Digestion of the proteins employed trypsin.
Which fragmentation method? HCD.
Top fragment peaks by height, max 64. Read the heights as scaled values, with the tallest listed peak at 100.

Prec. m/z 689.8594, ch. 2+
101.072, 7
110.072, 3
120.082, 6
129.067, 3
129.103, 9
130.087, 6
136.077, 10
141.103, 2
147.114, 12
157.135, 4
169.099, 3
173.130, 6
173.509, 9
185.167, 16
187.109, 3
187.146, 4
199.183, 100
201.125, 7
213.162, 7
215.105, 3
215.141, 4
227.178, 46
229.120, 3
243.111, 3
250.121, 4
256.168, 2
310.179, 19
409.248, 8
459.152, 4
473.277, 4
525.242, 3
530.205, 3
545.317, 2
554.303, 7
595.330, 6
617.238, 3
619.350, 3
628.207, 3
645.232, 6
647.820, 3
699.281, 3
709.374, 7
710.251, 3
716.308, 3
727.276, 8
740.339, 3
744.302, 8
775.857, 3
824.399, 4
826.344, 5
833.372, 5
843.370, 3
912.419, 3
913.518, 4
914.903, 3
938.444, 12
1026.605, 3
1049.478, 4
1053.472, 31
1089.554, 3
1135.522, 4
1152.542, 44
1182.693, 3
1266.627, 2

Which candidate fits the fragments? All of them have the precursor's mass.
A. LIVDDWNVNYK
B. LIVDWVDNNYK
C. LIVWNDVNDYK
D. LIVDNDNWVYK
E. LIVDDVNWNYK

D: LIVDNDNWVYK. Matched b and y ions per candidate: 6 for A, 6 for B, 5 for C, 10 for D and 6 for E.

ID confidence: 99%
Fragment ions:
- y1-18, 129.10
- y1-17, 130.09
- immonium Y, 136.08
- y1, 147.11
- int IV-28, 185.17
- int VD-28, 187.11
- a2, 199.18
- int IV, 213.16
- int VD, 215.11
- b2, 227.18
- y2, 310.18
- y3, 409.25
- int DNDN, 459.15
- int NDNW, 530.21
- y4, 595.33
- y5, 709.37
- y6, 824.40
- y7, 938.44
- y8, 1053.47
- y9-17, 1135.52
- y9, 1152.54